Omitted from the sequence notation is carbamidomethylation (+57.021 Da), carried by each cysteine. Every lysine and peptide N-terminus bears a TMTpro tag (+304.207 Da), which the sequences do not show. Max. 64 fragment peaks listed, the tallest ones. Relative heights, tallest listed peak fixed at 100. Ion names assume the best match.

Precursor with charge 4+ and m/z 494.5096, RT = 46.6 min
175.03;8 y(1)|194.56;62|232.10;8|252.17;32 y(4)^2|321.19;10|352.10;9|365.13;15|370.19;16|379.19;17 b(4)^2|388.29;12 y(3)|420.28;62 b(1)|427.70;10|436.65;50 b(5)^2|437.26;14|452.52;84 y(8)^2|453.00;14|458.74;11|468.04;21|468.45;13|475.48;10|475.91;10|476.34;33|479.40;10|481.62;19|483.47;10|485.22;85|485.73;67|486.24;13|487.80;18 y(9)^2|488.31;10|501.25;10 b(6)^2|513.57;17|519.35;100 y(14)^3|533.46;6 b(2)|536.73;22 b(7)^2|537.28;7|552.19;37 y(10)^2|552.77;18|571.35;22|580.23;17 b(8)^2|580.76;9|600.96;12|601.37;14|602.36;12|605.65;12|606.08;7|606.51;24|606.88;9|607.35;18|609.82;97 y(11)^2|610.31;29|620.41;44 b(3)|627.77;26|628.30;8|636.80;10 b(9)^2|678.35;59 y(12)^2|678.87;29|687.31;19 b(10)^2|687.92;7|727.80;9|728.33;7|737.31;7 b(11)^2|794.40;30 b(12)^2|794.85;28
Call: DISHDEASITVDGRR [very strong]
Mods: only the fixed ones
Elemental formula: C75[13C]7H136N24[15N]2O30
Error: +0.1 ppm
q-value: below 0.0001
Protein: NAD-dependent glyceraldehyde-3-phosphate dehydrogenase (KY5_7208, A0A291QL37)
Measured neutral mass: 1974.009 Da

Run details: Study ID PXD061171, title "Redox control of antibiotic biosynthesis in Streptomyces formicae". The analysed material came from Streptomyces formicae. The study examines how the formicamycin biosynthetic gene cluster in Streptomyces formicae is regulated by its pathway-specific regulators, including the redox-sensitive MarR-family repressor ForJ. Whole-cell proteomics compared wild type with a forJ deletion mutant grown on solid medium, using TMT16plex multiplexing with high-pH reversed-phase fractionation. The protein sample was treated with trypsin for digestion. Instrument = Orbitrap Eclipse; fragmentation = CID. Expect fragment mass errors of up to 0.5 m/z.